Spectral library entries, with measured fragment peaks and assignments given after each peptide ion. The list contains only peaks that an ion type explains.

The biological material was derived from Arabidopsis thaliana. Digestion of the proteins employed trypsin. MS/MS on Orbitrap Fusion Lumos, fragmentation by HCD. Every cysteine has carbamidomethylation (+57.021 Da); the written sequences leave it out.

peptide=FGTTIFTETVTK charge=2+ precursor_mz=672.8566
120.080 ... 95 = imm(F)
129.102 ... 40 = y1-H2O
130.086 ... 12 = y1-NH3
147.113 ... 25 = y1
205.096 ... 28 = b2
248.160 ... 23 = y2
306.145 ... 16 = b3
389.182 ... 28 = b4-H2O
448.275 ... 18 = y4
502.265 ... 12 = b5-H2O
678.367 ... 37 = y6
825.436 ... 100 = y7
938.516 ... 43 = y8
1039.568 ... 24 = y9
Probability correct: 0.99

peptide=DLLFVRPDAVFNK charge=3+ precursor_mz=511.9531
129.103 ... 17 = y1-H2O
130.087 ... 4 = y1-NH3
147.113 ... 9 = y1
201.124 ... 100 = a2
229.119 ... 38 = b2
244.130 ... 6 = y2-NH3
261.157 ... 16 = y2
342.204 ... 7 = b3
403.246 ... 2 = FVR internal
408.226 ... 9 = y3
473.761 ... 4 = y8++
516.331 ... 3 = LFVR internal
523.296 ... 23 = y9++
588.318 ... 4 = y10-NH3++
596.830 ... 60 = y10++
644.861 ... 4 = y11-NH3++
653.373 ... 57 = y11++
790.414 ... 4 = y7
1045.585 ... 12 = y9
Probability correct: 0.99

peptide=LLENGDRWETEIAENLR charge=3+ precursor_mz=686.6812
175.119 ... 7 = y1
199.181 ... 51 = a2
215.139 ... 5 = LE-CO internal
227.176 ... 21 = b2
228.135 ... 2 = NL internal
231.098 ... 3 = ET internal
243.135 ... 4 = LE internal
244.093 ... 2 = EN internal
288.204 ... 2 = y2
356.219 ... 2 = b3
402.247 ... 7 = y3
531.290 ... 10 = y4
602.327 ... 31 = y5
708.868 ... 12 = y11++
715.411 ... 20 = y6
766.379 ... 3 = y12++
794.892 ... 13 = y13++
826.444 ... 2 = y7-H2O
842.908 ... 3 = y14-H2O++
843.404 ... 7 = y14-NH3++
844.449 ... 9 = y7
851.914 ... 42 = y14++
907.430 ... 21 = y15-H2O++
907.929 ... 30 = y15-NH3++
916.435 ... 100 = y15++
945.501 ... 11 = y8
964.468 ... 4 = y16-NH3++
972.978 ... 29 = y16++
1074.545 ... 4 = y9
1113.533 ... 5 = b9
1214.579 ... 2 = b10
1260.619 ... 4 = y10
1343.623 ... 6 = b11
Probability correct: 0.99

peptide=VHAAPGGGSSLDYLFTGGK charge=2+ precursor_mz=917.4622
147.113 ... 4 = y1
204.134 ... 5 = y2
209.103 ... 10 = HA internal
209.140 ... 11 = a2
237.135 ... 80 = b2
261.156 ... 11 = y3
280.141 ... 10 = HAA internal
290.162 ... 5 = b3-H2O
308.172 ... 100 = b3
351.214 ... 7 = a4
356.156 ... 4 = PGGGS internal
362.203 ... 16 = y4
379.209 ... 36 = b4
509.271 ... 15 = y5
622.356 ... 8 = y6
728.357 ... 6 = y15++
785.417 ... 17 = y7
900.440 ... 10 = y8
1013.525 ... 3 = y9
1049.497 ... 5 = b12
1100.555 ... 3 = y10
1212.555 ... 3 = b13
1244.606 ... 3 = y12
1301.629 ... 4 = y13
1358.649 ... 6 = y14
1437.688 ... 6 = y15-H2O
1455.700 ... 43 = y15
1526.736 ... 8 = y16
1527.740 ... 9 = y16 isotope
1597.769 ... 9 = y17
Probability correct: 0.99

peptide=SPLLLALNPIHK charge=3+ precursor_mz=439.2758
129.102 ... 29 = y1-H2O
147.113 ... 14 = y1
157.097 ... 35 = a2
157.134 ... 10 = LA-CO internal
183.150 ... 21 = PL-CO internal
185.092 ... 27 = b2
185.129 ... 11 = LA internal
199.181 ... 34 = LL-CO internal
211.145 ... 22 = PL internal
227.176 ... 30 = LL internal
228.135 ... 11 = LN internal
247.659 ... 18 = y4++
251.151 ... 7 = IH internal
266.162 ... 23 = y2-H2O
280.166 ... 9 = b3-H2O
284.173 ... 59 = y2
298.177 ... 28 = b3
298.213 ... 9 = LLA internal
324.229 ... 21 = PLL internal
348.204 ... 14 = PIH internal
397.254 ... 9 = y3
411.262 ... 27 = b4
437.313 ... 11 = PLLL internal
453.286 ... 7 = y8++
476.299 ... 9 = y4-H2O
494.310 ... 100 = y4
508.351 ... 26 = PLLLA internal
524.346 ... 26 = b5
567.387 ... 9 = a6
577.373 ... 17 = b6-H2O
591.327 ... 23 = y5-NH3
595.384 ... 38 = b6
608.354 ... 38 = y5
721.436 ... 20 = y6
792.475 ... 32 = y7
905.559 ... 20 = y8
Probability correct: 0.99

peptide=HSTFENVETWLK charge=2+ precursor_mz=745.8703
129.102 ... 100 = y1-H2O
130.086 ... 17 = y1-NH3
147.112 ... 41 = y1
159.091 ... 46 = imm(W)
207.087 ... 15 = b2-H2O
225.097 ... 54 = b2
260.196 ... 22 = y2
446.274 ... 15 = y3
547.322 ... 22 = y4
676.365 ... 12 = y5
716.300 ... 11 = b6
736.857 ... 22 = parent-H2O++
737.364 ... 30 = parent-H2O++ isotope
815.371 ... 18 = b7
889.476 ... 10 = y7
944.410 ... 23 = b8
1027.446 ... 18 = b9-H2O
1045.458 ... 19 = b9
1165.585 ... 15 = y9
1266.627 ... 25 = y10
1353.659 ... 19 = y11
Probability correct: 0.99